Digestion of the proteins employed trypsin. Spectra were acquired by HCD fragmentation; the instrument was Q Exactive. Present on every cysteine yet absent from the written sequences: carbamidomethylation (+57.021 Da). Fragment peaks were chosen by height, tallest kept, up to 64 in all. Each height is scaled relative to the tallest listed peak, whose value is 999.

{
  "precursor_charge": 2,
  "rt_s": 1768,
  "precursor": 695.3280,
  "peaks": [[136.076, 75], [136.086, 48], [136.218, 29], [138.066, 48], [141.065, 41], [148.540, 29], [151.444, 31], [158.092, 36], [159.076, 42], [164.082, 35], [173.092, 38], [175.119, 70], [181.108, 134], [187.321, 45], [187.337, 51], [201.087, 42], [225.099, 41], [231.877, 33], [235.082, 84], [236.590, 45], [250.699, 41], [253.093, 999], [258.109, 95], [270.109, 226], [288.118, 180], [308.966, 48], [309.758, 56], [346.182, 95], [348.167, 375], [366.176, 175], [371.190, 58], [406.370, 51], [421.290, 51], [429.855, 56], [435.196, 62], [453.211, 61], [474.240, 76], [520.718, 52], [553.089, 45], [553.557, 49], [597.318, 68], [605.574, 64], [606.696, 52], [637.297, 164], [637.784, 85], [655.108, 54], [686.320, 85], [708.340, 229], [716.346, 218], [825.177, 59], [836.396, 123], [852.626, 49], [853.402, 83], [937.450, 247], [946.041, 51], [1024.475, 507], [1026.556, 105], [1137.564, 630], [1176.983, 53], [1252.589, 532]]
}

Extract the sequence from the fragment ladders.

Since the precursor at m/z 695.3280 has charge 2+, its neutral mass is 1388.641 Da.

We read the y series from the C-terminus, starting from water plus a proton (19.018):
y1 175.119: +156.101 = R
y? 346.182: +171.063 = tentatively G + N, order unknown
y? 474.240: +128.058 = Q
y? 637.297: +163.057 = Y
y? 708.340: +71.043 = A
y? 836.396: +128.056 = Q
y? 937.450: +101.054 = T
y? 1024.475: +87.025 = S
y? 1137.564: +113.089 = L/I
y? 1252.589: +115.025 = D
The last y ion falls 137.06 short of MH+, which corresponds to H

b ladder from the N-terminus, baseline proton = 1.007:
b2 253.093: +252.086 = tentatively D + H, order unknown
b3 366.176: +113.083 = L/I
b4 453.211: +87.035 = S

These steps get as far as HDLSTQAYQ<gap 171.063>R, leaving the gaps open. L stands for leucine or isoleucine, which have the same mass.

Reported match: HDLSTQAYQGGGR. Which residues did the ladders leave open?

GGG weighs 171.064, for the gap of 171.063.
Calculated mass 1388.643 Da; observed 1388.641 Da.

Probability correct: 0.99
Fragment ions: 175.12: y1, 346.18: y4, 474.24: y5, 637.30: y6, 708.34: y7, 836.40: y8, 937.45: y9, 1024.48: y10, 1137.56: y11, 1252.59: y12, 253.09: b2, 366.18: b3, 453.21: b4, 158.09: y1-NH3, 235.08: b2-H2O, 348.17: b3-H2O, 435.20: b4-H2O, 225.10: a2, 686.32: precursor-H2O++, 136.08: immonium Y